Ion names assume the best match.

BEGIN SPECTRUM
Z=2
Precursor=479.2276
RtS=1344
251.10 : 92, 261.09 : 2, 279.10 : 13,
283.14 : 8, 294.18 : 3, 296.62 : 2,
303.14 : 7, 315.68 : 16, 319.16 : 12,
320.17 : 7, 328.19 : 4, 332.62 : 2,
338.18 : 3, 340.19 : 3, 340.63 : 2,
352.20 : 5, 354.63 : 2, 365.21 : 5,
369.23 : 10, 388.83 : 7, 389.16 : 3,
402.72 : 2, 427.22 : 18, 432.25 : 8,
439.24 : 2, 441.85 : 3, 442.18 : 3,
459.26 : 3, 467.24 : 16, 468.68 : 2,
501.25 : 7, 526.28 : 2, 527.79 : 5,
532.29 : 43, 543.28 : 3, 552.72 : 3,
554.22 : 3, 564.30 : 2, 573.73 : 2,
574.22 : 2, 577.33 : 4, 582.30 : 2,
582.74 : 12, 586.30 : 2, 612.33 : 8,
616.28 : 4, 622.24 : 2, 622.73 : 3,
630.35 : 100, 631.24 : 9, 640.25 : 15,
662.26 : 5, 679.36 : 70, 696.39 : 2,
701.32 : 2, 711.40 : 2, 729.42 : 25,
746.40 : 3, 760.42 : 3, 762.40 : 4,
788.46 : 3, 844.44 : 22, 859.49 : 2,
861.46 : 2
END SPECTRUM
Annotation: a2 = 251.10, y5 = 679.36, y4 = 532.29, internal-FYR = 467.24, b2 = 279.10, y3 = 369.23, y3-NH3 = 352.20, y5^2+ = 340.19, internal-FYRP = 564.30, b2-H2O = 261.09
Top hit: DYFYRPP
ID confidence: likely
Other possibilities: -

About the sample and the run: The sample comes from Myxococcus xanthus DK 1622. Experimental condition: strain: DK1622 background; material: cells. Digestion enzyme: trypsin. Spectra were acquired by HCD fragmentation; the instrument was Orbitrap Exploris 480.